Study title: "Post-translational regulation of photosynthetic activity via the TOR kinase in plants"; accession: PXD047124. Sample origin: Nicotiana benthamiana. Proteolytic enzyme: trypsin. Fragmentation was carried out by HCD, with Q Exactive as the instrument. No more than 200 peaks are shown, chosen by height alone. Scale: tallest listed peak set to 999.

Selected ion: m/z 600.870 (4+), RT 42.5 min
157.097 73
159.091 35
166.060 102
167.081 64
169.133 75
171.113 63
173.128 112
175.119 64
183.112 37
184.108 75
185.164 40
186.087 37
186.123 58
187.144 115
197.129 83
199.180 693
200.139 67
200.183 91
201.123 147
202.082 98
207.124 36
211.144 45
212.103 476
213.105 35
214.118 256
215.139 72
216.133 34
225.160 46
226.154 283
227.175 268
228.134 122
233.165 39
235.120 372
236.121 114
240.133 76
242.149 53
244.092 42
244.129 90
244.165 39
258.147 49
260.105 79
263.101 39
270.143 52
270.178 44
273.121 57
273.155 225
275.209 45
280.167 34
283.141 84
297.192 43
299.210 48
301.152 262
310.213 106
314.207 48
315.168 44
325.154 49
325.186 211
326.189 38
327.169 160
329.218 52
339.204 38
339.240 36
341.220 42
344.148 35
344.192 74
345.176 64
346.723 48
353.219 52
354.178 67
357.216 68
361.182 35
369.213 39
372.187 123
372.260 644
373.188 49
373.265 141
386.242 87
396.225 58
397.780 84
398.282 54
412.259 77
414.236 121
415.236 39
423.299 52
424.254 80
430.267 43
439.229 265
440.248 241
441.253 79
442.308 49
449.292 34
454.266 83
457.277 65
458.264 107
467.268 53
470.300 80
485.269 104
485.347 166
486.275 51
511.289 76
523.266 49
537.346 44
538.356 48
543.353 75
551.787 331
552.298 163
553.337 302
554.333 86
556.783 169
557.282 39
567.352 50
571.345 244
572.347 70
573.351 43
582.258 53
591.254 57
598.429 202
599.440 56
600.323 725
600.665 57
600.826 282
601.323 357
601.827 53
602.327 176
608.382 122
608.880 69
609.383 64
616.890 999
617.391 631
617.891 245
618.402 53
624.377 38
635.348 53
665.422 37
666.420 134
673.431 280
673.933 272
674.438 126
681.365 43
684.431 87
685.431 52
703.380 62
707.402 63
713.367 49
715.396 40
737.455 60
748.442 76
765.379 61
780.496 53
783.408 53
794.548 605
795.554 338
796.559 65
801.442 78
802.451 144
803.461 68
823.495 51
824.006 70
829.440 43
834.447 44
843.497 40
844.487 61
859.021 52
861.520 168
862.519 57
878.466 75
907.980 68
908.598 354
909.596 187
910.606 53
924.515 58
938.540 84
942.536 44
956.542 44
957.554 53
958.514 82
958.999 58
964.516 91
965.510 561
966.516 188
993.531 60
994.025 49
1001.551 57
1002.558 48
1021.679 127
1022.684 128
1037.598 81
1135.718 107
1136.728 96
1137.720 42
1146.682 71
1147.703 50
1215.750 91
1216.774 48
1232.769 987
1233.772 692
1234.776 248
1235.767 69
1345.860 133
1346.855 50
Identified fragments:
275.209: y2 +KK
372.260: y3 +P
485.347: y4 +L
598.429: y5 +L
794.548: y7 +PV
397.780: y7++
908.598: y8 +N
1021.679: y9 +I
1135.718: y10 +N
1232.769: y11 +P
616.890: y11++
1345.860: y12 +L
673.431: y12++
449.292: y12+++
823.495: y16++
859.021: y17++ +A
227.175: b2 +LL
314.207: b3 +S
470.300: b5 +GV
571.345: b6 +T
684.431: b7 +I
956.542: b11
1215.750: y11-NH3
608.382: y11-NH3++
353.219: b4-H2O
553.337: b6-H2O
666.420: b7-H2O
737.455: b8-H2O
938.540: b11-H2O
1037.598: b12-H2O
199.180: a2
543.353: a6
157.097: int GV
169.133: int PV-CO
173.128: int LS-CO
183.112: int LS-H2O
184.108: int PN-CO
187.144: int TI-CO
197.129: int PV
200.139: int NI-CO
201.123: int LS
202.082: int SGG
211.144: int LP
212.103: int PN
214.118: int GGV
215.139: int TI
226.154: int PK
228.134: int NI
240.133: int LSG-H2O
244.129: int SGV
258.147: int LSG
273.121: int ASGG
301.152: int SGGV
310.213: int VLP
325.186: int LPN
339.240: int LPK
345.176: int SGVT
357.216: int LSGV
423.299: int PVLL
424.254: int VLPN
439.229: int PNIN
635.348: int PNINPV
200.183: a2 13C
213.105: int PN 13C
326.189: int LPN 13C
373.265: y3 13C
398.282: y7++ 13C
572.347: b6 13C
573.351: b6 13C2
608.880: y11-NH3++ 13C
609.383: y11-NH3++ 13C2
617.391: y11++ 13C
617.891: y11++ 13C2
673.933: y12++ 13C
674.438: y12++ 13C2
685.431: b7 13C
795.554: y7 13C
796.559: y7 13C2
909.596: y8 13C
910.606: y8 13C2
1022.684: y9 13C
1136.728: y10 13C
1233.772: y11 13C
1234.776: y11 13C2
1346.855: y12 13C
Possible identities:
1) LLSGVTIASGGVLPNINPVLLPKK	0.99
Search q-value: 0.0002
Neutral mass: 2399.451 Da
Order taken from the database: G4-V5, S9-G11, P18-V19